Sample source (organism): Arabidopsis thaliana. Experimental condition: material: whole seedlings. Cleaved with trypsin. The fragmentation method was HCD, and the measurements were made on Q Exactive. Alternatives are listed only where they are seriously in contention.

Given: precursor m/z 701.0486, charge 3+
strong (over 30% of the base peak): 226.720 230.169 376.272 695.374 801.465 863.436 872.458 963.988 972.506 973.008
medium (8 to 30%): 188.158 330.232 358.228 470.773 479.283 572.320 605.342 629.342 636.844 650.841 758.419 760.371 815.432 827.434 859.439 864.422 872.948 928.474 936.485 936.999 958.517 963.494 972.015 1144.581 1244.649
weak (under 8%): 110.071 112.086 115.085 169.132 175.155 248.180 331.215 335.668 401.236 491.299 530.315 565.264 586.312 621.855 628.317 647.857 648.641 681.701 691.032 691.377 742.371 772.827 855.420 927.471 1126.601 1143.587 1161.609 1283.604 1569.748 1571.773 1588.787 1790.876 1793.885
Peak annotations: 230.169 tag ion; 376.272 y1; 801.465 y5; 695.374 precursor-NH3³⁺; 872.458 y14²⁺; 863.436 b14²⁺; 872.948 y14²⁺ 13C; 358.228 b1; 859.439 b6; 760.371 b5; 958.517 b7; 605.342 y3; 650.841 b10²⁺; 479.283 y6²⁺; 1144.581 b9; 470.773 y6-NH3²⁺; 815.432 y13²⁺; 330.232 a1; 758.419 y12²⁺; 572.320 y8²⁺; 742.371 b5-H2O; 586.312 b3; 401.236 y5²⁺; 621.855 y9²⁺; 112.086 immonium R-NH3; 491.299 y2
Putative peptide: [TMT6plex]-QNNSSVVGERPVNDK[TMT6plex] (confidence 0.99)
PTMs: a TMT 6/10/11-plex tag on the N-terminus and a TMT 6/10/11-plex tag on K15
Error: -4.3 ppm
Matched intensity: 49%
Cleavages seen: 11 of 14